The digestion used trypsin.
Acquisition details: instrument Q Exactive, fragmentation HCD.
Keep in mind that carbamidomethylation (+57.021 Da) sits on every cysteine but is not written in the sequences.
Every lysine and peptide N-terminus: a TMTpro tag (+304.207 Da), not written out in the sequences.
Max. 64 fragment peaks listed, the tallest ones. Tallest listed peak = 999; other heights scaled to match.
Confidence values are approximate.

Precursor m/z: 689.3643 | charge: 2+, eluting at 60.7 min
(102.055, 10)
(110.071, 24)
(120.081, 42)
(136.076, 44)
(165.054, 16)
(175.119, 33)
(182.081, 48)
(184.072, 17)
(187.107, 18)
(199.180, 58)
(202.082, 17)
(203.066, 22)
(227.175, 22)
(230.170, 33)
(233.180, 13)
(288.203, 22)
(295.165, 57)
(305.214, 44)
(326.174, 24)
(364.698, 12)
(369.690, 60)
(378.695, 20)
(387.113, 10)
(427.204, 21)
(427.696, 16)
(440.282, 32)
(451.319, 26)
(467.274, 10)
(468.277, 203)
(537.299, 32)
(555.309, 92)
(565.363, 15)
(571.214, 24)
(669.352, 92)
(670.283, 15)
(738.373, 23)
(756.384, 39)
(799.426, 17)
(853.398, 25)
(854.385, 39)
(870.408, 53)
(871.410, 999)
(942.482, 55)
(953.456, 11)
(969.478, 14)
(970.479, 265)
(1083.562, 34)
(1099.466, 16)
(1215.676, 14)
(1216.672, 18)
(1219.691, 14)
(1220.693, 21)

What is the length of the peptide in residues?
The peptide is 9 residues long.

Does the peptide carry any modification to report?
No modifications to list.

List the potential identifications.
YSNSDVIIY (prob. 99%)

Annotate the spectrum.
[(871.410, "b5"), (970.479, "b6"), (468.277, "b1"), (555.309, "b2"), (669.352, "b3"), (199.180, "int. II-CO"), (295.165, "y2"), (942.482, "a6"), (182.081, "y1"), (136.076, "Y immonium"), (305.214, "whole tag"), (756.384, "b4"), (854.385, "b5-NH3"), (1083.562, "b7"), (440.282, "a1"), (537.299, "b2-H2O"), (853.398, "b5-H2O"), (738.373, "b4-H2O"), (203.066, "int. SD"), (227.175, "int. II"), (184.072, "int. SN-H2O"), (202.082, "int. SN"), (953.456, "b6-NH3")]